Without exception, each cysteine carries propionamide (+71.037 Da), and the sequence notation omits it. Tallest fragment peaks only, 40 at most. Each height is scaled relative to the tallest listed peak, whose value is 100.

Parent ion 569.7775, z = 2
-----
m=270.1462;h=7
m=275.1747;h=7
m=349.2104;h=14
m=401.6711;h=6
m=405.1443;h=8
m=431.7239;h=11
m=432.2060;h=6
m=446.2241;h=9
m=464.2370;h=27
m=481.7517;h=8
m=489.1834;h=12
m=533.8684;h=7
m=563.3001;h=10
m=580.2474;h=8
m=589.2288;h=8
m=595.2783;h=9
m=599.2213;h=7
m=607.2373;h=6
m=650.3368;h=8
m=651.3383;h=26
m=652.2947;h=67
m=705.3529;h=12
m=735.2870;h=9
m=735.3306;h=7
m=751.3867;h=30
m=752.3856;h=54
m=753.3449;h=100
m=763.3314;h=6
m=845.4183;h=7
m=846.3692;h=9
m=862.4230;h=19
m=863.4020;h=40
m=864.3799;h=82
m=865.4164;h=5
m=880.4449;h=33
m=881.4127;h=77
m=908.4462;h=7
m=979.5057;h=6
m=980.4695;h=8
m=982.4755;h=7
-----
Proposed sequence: GTVQTGMDTTK (confidence 99%)
Modified residues: none; Molecular formula: C45H79N13O19S; Precursor mass error: +6.0 ppm; Matched intensity: 58%; Bonds covered: 7 of 10; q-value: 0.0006; Source protein: Perilipin-4 (PLIN4, Q96Q06); Organism: Homo sapiens
What each peak is: 349.2104: y(3); 464.2370: y(4); 595.2783: y(5); 652.2947: y(6); 753.3449: y(7); 881.4127: y(8); 980.4695: y(9); 446.2241: y(4)-H2O; 735.3306: y(7)-H2O; 863.4020: y(8)-H2O; 864.3799: y(8)-NH3; 432.2060: y(8)-H2O^2+; 405.1443: int(TGMD)

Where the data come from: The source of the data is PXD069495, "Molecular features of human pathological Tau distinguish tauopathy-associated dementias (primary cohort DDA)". The biological source of the sample is Homo sapiens. The protein sample was treated with trypsin for digestion. The spectra were recorded on timsTOF Pro.